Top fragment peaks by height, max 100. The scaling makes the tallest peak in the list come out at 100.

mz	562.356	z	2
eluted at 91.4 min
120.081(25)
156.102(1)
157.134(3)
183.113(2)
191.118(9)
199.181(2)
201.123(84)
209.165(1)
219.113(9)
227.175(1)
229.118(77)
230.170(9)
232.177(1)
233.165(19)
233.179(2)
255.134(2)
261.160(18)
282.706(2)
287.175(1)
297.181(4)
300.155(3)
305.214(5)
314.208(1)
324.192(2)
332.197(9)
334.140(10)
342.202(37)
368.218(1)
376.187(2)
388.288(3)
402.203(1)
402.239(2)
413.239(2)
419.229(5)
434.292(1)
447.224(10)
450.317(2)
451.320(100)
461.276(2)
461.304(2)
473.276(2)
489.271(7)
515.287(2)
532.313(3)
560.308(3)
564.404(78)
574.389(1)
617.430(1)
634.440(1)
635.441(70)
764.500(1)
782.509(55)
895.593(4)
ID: DIIFAIK[TMTpro]
ID confidence: 95%
Could also be: none
Mods: a TMTpro tag on K7
Explained intensity: 89%
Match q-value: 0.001
Precursor neutral mass: 1122.697 Da
Residues the ladder does not order: D1-I2
Ion assignments: 451.320 [y1], 564.404 [y2], 635.441 [y3], 782.509 [y4], 895.593 [y5], 229.118 [b2], 342.202 [b3], 489.271 [b4], 560.308 [b5], 434.292 [y1-NH3], 617.430 [y3-H2O], 764.500 [y4-H2O], 324.192 [b3-H2O], 201.123 [a2], 314.208 [a3], 461.276 [a4], 532.313 [a5], 191.118 [int(FA-CO)], 199.181 [int(II-CO)], 219.113 [int(FA)], 227.175 [int(II)], 233.165 [int(IF-CO)], 261.160 [int(IF)], 332.197 [int(IFA)], 120.081 [Imm-F], 305.214 [cleaved tag]

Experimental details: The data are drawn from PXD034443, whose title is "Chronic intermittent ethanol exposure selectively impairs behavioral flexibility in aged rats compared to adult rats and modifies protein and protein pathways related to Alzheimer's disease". Species: Rattus norvegicus. The sample: material: hippocampus; time: young adult (8 weeks old at start); tmt mix: ethanol gavage and water gavage rats; fraction: 4. Cleaved with trypsin. The data come from Q Exactive HF.